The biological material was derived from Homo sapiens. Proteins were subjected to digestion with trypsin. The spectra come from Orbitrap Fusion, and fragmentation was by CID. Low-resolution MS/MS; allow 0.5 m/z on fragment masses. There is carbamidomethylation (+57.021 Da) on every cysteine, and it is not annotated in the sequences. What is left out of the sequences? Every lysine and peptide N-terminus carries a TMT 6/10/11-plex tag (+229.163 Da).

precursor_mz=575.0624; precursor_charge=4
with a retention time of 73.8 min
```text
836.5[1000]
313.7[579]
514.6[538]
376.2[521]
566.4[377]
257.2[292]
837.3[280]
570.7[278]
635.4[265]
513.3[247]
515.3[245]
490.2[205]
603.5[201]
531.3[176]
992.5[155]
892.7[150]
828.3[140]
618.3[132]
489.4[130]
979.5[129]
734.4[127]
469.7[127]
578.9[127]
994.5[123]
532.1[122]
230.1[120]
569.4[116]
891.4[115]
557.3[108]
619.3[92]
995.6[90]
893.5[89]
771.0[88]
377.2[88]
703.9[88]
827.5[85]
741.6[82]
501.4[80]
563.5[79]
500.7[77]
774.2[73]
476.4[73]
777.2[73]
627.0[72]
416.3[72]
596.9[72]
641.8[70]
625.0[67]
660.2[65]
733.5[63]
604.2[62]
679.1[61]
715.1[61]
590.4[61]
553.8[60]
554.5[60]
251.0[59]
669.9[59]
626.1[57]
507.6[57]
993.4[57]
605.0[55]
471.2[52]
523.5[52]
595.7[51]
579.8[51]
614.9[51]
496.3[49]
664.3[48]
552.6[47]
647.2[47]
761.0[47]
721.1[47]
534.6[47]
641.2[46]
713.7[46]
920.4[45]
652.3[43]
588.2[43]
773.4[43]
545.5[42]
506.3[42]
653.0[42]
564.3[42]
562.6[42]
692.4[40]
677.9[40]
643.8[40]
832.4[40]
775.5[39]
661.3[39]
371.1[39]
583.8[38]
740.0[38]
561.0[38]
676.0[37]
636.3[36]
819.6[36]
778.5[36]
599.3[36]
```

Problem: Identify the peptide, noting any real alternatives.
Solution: MESSINHISQTVDIHK - almost certain

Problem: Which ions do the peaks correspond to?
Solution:
y2(2+) 257.2
y3(2+) 313.7
y1 376.2
y1 isotope 377.2
y10(3+) 469.7
b2 490.2
y2 513.3
b7(2+) 514.6
precursor-H2O(4+) 570.7
y8(2+) 578.9
y14(3+) 603.5
y9(2+) 635.4
b4 664.3
y10(2+) 703.9
y4 741.6
b13-H2O(2+) 827.5
b13(2+) 836.5
b6 891.4

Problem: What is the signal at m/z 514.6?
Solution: That peak, m/z 514.6, is b7(2+): the first 7 residues (MESSINH), charge 2+.

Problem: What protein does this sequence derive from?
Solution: Abl interactor 1 (ABI1, Q8IZP0), residues 86 to 101 (not unique: other genes encoding it, 1).